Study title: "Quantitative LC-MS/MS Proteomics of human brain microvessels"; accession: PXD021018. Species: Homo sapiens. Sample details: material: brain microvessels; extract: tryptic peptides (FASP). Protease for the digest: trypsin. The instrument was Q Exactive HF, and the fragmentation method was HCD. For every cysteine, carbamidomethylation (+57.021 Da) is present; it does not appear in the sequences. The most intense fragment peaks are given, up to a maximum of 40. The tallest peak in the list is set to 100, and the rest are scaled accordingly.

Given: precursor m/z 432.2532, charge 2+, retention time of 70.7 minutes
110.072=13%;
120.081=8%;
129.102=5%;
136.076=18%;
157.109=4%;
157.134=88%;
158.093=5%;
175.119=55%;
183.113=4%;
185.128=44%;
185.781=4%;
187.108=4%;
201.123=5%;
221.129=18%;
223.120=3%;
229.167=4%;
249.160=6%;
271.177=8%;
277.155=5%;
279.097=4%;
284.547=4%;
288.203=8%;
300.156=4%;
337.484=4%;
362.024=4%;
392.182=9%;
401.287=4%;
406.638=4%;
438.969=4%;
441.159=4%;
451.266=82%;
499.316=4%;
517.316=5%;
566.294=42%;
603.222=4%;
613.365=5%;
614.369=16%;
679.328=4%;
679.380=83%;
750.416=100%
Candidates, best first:
1) IALDYLR (prob. 99%)
PTMs: none | Precursor mass error: +0.7 ppm | Explained intensity: 81% | Bonds covered: 6 of 6 | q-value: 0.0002
Peak assignments: 136.08 -> imm Y, 157.11 -> y(1)-H2O, 157.13 -> a(2), 158.09 -> y(1)-NH3, 175.12 -> y(1), 185.13 -> b(2), 249.16 -> YL-CO internal, 271.18 -> y(2)-NH3, 277.16 -> YL internal, 279.10 -> DY internal, 288.20 -> y(2), 300.16 -> ALD internal, 392.18 -> LDY internal, 451.27 -> y(3), 566.29 -> y(4), 679.38 -> y(5), 750.42 -> y(6)